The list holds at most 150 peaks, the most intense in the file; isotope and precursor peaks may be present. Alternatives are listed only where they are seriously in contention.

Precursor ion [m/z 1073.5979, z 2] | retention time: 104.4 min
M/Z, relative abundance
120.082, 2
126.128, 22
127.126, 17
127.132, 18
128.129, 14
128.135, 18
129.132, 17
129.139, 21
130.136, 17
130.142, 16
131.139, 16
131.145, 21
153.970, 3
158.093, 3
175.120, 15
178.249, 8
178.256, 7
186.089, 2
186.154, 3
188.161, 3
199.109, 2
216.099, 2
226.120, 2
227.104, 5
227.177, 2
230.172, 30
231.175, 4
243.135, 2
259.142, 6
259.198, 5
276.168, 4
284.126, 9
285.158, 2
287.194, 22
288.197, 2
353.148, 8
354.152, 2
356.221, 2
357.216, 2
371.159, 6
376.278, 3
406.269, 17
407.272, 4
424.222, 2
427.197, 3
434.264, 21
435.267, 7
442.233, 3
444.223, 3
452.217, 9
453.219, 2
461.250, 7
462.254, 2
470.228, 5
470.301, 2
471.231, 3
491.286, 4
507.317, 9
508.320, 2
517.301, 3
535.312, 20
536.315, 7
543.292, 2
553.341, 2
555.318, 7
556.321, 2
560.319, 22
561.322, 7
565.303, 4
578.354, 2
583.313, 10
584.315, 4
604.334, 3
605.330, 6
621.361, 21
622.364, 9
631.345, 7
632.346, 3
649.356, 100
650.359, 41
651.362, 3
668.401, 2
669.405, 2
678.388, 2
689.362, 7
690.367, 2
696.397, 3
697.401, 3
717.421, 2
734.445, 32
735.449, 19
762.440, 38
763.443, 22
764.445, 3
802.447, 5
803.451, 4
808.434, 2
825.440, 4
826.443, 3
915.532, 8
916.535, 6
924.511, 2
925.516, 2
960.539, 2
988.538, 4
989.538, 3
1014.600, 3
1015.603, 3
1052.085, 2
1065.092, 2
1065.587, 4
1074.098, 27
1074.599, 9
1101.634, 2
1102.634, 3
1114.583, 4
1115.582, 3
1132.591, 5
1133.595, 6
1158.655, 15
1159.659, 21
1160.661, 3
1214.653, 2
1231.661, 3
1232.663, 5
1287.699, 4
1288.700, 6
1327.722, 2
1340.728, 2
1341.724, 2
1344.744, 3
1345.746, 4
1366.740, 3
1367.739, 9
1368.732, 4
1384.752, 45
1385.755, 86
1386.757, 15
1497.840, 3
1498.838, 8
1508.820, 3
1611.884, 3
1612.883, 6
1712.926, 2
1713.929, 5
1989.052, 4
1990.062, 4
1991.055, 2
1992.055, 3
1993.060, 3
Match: [TMT6plex]-GFTNIPEGSVLIEVGQTR - 99%
Formula: C92[13C]4H157N24[15N]O30; Mass error: +8.4 ppm; Cleavages seen: 16 of 17; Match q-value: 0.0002; Source protein: Ribonuclease PH (rph, B8FVJ2); Location: 20-37; Organism: Desulfitobacterium hafniense; Order not fixed by the main ion series: G15-Q16
Ion assignments:
120.082  imm. F
126.128  reporter ion
127.126  reporter ion
127.132  reporter ion
128.129  reporter ion
128.135  reporter ion
129.132  reporter ion
129.139  reporter ion
130.136  reporter ion
130.142  reporter ion
131.139  reporter ion
131.145  reporter ion
158.093  y1-NH3
175.120  y1
186.089  internal GQ
199.109  internal PE-CO
216.099  internal TN
227.104  internal PE
227.177  internal LI
230.172  whole tag
231.175  whole tag isotope
243.135  internal IE
259.142  y2-NH3
259.198  a1
276.168  y2
284.126  internal PEG
285.158  internal VGQ
287.194  b1
288.197  b1 isotope
356.221  internal LIE
357.216  internal GSVL
371.159  internal PEGS
406.269  a2
407.272  a2 isotope
434.264  b2
435.267  b2 isotope
444.223  y4-NH3
461.250  y4
462.254  y4 isotope
470.228  internal PEGSV
471.231  internal PEGSV isotope
507.317  a3
508.320  a3 isotope
517.301  b3-H2O
535.312  b3
536.315  b3 isotope
543.292  y5-NH3
560.319  y5
561.322  y5 isotope
583.313  internal PEGSVL
584.315  internal PEGSVL isotope
621.361  a4
622.364  a4 isotope
631.345  b4-H2O
632.346  b4-H2O isotope
649.356  b4
650.359  b4 isotope
651.362  b4 2nd isotope
689.362  y6
690.367  y6 isotope
734.445  a5
735.449  a5 isotope
762.440  b5
763.443  b5 isotope
764.445  b5 2nd isotope
802.447  y7
803.451  y7 isotope
915.532  y8
916.535  y8 isotope
960.539  a7
988.538  b7
989.538  b7 isotope
1014.600  y9
1015.603  y9 isotope
1065.092  parent-NH3++
1065.587  parent-NH3++ isotope
1101.634  y10
1114.583  b9-H2O
1115.582  b9-H2O isotope
1132.591  b9
1133.595  b9 isotope
1158.655  y11
1159.659  y11 isotope
1160.661  y11 2nd isotope
1231.661  b10
1287.699  y12
1327.722  b11-NH3
1344.744  b11
1345.746  b11 isotope
1366.740  y13-H2O
1384.752  y13
1497.840  y14
1611.884  y15
1712.926  y16

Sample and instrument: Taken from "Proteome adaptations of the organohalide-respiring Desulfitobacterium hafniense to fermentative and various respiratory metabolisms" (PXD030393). In terms of species, the sample is from Desulfitobacterium hafniense DCB-2. Recorded for this sample: strain: DCB-2; material: cells; extract: OFF-Gel peptide fraction; fraction: 02. Digest: trypsin. Tandem mass spectra were obtained on Orbitrap Fusion Lumos by means of HCD fragmentation.